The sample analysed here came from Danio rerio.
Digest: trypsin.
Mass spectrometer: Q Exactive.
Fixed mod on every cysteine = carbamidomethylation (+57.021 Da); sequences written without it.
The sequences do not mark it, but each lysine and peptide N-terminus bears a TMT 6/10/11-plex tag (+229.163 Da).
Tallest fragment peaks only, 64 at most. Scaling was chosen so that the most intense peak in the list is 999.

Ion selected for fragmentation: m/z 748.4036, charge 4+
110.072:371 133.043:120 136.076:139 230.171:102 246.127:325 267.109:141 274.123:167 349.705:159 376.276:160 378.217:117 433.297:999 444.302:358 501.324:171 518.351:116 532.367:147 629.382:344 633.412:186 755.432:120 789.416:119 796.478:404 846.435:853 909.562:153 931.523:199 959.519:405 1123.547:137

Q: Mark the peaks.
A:
y1 376.28
y2 433.30
y3 532.37
y4 633.41
y5 796.48
y6 909.56
b2 444.30
b3 501.32
b4 629.38
b5 789.42
b6 846.44
b7 959.52
a7 931.52
IC-CO internal 246.13
HE internal 267.11
IC internal 274.12
immonium H 110.07
immonium C(cam) 133.04
immonium Y 136.08
cleaved tag 230.17

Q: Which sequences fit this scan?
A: TLGQCGIICIEDLIHEIYTVGK (99%)

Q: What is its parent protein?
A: Large ribosomal subunit protein uL30 (rpl7, Q6Q417), residues 176 to 197.

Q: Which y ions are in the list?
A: y1, y2, y3, y4, y5 and y6.

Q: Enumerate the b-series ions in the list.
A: b2, b3, b4, b5, b6 and b7.